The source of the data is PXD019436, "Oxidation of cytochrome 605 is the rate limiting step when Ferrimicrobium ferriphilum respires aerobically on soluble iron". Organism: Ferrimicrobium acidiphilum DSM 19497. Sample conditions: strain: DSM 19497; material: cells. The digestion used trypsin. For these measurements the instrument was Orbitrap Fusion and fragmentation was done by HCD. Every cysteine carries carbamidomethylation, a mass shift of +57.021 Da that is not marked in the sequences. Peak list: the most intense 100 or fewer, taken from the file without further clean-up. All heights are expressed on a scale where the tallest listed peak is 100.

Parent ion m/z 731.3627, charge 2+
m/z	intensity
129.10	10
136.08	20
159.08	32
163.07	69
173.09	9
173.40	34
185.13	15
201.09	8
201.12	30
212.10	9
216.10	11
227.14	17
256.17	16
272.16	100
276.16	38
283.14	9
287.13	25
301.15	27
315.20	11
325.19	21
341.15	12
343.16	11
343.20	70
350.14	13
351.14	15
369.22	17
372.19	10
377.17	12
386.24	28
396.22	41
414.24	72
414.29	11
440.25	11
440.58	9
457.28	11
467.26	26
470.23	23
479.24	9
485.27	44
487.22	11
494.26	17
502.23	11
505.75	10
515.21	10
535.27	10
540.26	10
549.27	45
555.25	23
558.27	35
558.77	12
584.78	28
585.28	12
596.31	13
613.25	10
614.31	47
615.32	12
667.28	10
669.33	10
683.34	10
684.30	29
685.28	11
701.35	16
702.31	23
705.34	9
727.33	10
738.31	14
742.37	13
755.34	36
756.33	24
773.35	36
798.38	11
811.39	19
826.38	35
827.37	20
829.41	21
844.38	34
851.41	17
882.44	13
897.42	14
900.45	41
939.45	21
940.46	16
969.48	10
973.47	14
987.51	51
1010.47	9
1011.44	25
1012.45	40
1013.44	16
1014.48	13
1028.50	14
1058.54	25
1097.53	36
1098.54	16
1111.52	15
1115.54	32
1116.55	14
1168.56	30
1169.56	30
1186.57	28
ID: SALAAAESQANTALSG - confident, 99%
PTMs: none; Elemental formula: C59H100N18O25; Calculated mass: 1460.7107 Da; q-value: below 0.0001; Protein: Putative ABC transporter-binding protein (FEAC_27220, A0A0D8FQH5); Location: 428-443; Organism: Ferrimicrobium acidiphilum; Termini: one end was not made by the enzyme; Residues whose order the peaks leave open: S1-A2, S15-G16
Peak assignments:
163.07 → y2
276.16 → y3
159.08 → b2
272.16 → b3
343.20 → b4
414.24 → b5
485.27 → b6
614.31 → b7
701.35 → b8
829.41 → b9
900.45 → b10
1014.48 → b11
1115.54 → b12
1186.57 → b13
325.19 → b4-H2O
396.22 → b5-H2O
467.26 → b6-H2O
596.31 → b7-H2O
683.34 → b8-H2O
811.39 → b9-H2O
882.44 → b10-H2O
1097.53 → b12-H2O
1168.56 → b13-H2O
315.20 → a4
386.24 → a5
457.28 → a6
173.09 → internal-TA
185.13 → internal-AL
201.09 → internal-AE
201.12 → internal-LS
216.10 → internal-SQ
256.17 → internal-ALA
287.13 → internal-SQA
343.16 → internal-AAAE
615.32 → b7 M+1
1098.54 → b12-H2O M+1
1116.55 → b12 M+1
1169.56 → b13-H2O M+1